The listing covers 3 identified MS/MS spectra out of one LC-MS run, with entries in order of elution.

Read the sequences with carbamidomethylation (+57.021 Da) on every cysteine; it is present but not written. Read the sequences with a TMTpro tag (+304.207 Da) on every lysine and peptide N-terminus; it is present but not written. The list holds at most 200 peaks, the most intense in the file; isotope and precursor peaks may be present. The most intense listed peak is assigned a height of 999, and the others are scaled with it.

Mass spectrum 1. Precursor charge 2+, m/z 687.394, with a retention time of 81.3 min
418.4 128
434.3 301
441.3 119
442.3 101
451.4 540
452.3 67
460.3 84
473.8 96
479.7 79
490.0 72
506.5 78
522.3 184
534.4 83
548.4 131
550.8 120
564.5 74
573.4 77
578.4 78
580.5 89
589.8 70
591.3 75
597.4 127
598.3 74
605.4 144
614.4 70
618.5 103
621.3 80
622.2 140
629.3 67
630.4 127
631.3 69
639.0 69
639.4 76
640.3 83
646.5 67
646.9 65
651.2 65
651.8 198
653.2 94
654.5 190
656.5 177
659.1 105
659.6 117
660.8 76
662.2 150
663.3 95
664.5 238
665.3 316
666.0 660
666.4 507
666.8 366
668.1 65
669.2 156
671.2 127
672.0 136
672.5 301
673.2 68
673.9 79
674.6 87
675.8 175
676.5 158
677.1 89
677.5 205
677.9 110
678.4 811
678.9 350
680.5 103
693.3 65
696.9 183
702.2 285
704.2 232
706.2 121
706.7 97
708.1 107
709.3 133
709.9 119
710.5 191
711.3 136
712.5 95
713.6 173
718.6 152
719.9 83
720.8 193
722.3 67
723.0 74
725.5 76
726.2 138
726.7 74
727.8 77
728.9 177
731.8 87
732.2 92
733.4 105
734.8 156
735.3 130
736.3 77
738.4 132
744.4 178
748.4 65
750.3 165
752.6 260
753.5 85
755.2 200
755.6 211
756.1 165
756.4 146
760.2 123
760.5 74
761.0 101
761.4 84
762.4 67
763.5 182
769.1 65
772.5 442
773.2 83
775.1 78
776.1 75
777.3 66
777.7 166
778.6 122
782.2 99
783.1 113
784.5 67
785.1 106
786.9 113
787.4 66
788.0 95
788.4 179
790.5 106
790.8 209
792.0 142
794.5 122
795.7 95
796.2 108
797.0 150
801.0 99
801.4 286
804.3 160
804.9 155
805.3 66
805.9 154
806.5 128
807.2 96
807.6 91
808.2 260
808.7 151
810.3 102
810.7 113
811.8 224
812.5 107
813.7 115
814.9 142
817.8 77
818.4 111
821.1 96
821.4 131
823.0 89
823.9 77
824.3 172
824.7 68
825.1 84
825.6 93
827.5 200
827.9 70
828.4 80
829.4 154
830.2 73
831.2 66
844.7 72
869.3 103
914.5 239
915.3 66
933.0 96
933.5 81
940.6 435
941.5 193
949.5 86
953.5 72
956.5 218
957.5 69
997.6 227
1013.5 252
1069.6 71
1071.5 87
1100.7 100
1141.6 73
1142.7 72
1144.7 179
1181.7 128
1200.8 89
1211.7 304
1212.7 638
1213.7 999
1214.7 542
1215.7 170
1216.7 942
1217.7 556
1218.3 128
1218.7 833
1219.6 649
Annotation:
460.3  y4
573.4  y5
630.4  y6
940.6  y8
434.3  b1
597.4  b2
744.4  b3
801.4  b4
914.5  b5
1013.5  b6
1100.7  b7
760.5  y7-NH3
1181.7  b8-H2O
678.4  precursor-H2O++
631.3  y6 isotope
941.5  y8 isotope
What it could be:
1) EYFGIVSVR	highly likely
Theoretical neutral mass: 1372.7675 Da

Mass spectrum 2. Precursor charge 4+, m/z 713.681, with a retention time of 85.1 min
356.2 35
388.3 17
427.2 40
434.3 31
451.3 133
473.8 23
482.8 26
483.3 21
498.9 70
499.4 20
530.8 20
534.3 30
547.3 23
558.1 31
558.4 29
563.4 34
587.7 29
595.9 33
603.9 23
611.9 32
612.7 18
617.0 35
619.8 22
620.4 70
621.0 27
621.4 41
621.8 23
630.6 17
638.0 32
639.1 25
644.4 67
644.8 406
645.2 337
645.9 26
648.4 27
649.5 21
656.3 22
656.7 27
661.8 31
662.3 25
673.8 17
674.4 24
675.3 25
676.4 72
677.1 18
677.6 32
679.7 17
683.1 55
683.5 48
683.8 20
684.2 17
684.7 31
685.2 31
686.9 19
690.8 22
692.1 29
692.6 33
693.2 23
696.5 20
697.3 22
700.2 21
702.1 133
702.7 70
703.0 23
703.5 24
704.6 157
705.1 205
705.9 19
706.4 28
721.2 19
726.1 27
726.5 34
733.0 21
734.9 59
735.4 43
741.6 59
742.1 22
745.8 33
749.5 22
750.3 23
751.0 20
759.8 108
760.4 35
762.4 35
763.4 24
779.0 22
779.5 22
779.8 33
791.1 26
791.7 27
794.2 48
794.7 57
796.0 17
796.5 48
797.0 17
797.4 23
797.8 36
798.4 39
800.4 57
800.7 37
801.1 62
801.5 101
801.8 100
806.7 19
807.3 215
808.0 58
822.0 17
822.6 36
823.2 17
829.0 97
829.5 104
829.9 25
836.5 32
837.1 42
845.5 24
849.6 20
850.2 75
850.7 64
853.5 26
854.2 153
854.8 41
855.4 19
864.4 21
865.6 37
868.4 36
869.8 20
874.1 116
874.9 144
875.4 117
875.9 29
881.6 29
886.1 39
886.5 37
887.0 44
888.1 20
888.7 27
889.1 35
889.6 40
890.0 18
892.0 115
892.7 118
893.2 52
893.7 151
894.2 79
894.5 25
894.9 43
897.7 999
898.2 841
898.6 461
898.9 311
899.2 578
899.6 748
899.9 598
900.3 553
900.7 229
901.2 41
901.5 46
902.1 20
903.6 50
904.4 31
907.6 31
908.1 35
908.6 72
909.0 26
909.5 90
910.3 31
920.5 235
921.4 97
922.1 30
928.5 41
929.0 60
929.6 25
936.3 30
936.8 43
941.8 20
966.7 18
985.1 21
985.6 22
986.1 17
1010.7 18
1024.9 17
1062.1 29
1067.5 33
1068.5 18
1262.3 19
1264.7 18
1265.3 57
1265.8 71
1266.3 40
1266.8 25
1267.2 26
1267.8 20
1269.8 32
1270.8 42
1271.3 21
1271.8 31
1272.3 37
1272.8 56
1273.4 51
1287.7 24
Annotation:
451.3  y1
644.8  y8+++
547.3  b2
676.4  b3
920.5  b5
1067.5  b6
807.3  b8++ or y12+++
921.4  b5 isotope
1068.5  b6 isotope
What it could be:
1) ELEEDFIKNELKK	highly likely
Theoretical neutral mass: 2850.6849 Da

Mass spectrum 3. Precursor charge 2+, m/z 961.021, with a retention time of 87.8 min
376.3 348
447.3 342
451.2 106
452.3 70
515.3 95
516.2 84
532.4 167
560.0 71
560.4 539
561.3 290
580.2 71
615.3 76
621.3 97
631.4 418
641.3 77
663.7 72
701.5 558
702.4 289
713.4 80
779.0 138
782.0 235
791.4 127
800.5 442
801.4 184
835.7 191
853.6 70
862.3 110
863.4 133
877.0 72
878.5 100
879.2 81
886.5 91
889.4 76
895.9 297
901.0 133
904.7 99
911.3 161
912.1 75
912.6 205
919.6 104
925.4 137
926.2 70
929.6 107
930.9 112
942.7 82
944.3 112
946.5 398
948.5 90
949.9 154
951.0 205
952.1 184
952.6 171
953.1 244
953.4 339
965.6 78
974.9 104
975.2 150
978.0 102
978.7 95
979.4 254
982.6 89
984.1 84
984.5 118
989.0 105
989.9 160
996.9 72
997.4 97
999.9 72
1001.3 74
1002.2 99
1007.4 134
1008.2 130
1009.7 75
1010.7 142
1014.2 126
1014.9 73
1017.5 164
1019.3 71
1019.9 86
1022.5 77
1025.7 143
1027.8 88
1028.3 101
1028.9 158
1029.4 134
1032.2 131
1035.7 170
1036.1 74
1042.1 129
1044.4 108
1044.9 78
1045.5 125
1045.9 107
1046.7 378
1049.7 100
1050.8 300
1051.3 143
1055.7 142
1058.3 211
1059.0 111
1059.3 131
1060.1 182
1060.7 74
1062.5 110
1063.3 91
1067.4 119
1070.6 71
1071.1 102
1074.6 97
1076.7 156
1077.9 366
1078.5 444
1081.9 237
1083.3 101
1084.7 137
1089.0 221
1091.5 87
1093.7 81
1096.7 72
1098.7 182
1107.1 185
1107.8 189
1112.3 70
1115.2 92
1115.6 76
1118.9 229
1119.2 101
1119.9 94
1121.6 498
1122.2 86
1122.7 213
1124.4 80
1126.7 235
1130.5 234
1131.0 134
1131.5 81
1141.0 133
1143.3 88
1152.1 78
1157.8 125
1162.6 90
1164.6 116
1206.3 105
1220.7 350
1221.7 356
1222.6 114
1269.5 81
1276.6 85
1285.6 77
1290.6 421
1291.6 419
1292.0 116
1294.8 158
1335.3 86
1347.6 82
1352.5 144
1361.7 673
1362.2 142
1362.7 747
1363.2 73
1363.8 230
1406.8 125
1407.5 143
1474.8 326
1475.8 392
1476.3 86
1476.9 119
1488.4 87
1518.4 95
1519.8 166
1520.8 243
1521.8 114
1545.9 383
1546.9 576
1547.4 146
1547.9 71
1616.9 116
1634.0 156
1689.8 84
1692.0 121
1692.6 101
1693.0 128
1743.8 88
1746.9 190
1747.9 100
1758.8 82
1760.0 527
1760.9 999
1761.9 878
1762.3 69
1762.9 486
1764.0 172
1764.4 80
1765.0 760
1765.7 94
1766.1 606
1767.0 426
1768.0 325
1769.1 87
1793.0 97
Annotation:
515.3  y4
701.5  y5
800.5  y6
929.6  y7
1290.6  y10
1361.7  y11
1474.8  y12
1545.9  y13
376.3  b1
447.3  b2
560.4  b3
631.4  b4
791.4  b5
878.5  b6
1121.6  b8
1220.7  b9
1406.8  b10
1519.8  b11
1746.9  b13
532.4  a3
702.4  y5 isotope
801.4  y6 isotope
1291.6  y10 isotope
1747.9  b13 isotope
What it could be:
1) AALACSNEVWILNR	almost certain
Theoretical neutral mass: 1920.0212 Da
From protein: Aminopeptidase (ANPEP, F6VKN1)
Position in protein: 829-842

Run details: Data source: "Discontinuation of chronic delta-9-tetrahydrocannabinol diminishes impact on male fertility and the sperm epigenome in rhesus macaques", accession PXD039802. Sample source (organism): Macaca mulatta. Adult male rhesus macaques consumed daily THC edibles with stepwise dose increases, then stopped THC; each animal served as its own control. Seminal fluid was sampled before THC, at moderate and heavy THC doses, and after discontinuation, and compared by TMT quantitative proteomics. Experimental condition: run type: fraction series; material: seminal fluid; mixed conditions: pre-THC, moderate THC, heavy THC and post-discontinuation samples plus pooled reference. The peptides result from digestion with trypsin. Spectrometer: Orbitrap Fusion. Fragment masses are of low resolution, good to about 0.5 m/z.